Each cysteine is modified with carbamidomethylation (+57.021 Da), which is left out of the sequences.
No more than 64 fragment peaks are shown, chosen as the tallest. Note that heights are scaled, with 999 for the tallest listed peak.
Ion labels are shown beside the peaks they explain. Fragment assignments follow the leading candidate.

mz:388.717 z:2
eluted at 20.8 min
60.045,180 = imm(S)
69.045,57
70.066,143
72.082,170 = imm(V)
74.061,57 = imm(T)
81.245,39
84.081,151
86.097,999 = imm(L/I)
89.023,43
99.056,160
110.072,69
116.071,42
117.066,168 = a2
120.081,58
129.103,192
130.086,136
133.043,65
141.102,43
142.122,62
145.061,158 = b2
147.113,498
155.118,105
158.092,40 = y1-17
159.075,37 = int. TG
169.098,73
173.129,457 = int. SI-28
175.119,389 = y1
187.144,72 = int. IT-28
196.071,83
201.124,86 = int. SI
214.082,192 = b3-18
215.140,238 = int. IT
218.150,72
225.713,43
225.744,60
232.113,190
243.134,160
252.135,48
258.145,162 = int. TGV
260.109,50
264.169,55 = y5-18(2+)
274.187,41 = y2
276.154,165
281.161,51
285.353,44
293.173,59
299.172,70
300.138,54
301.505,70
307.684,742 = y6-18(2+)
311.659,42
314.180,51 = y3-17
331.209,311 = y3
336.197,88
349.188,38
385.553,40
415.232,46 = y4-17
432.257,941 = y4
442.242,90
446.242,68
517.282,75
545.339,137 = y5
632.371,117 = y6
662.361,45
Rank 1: GSSITGVR
How sure: 99%
Molecular formula: C31H57N11O12
Theoretical neutral mass: 775.4188 Da
Bonds covered: 6 of 7
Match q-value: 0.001
Observed mass: 775.419 Da
Order taken from the database: G1-S2

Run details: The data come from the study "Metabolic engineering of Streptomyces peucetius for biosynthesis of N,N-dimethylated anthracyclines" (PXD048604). The origin of the sample is Streptomyces peucetius subsp. caesius. Proteolytic enzyme: trypsin. The mass spectrometer used was Q Exactive HF, with HCD as the fragmentation method.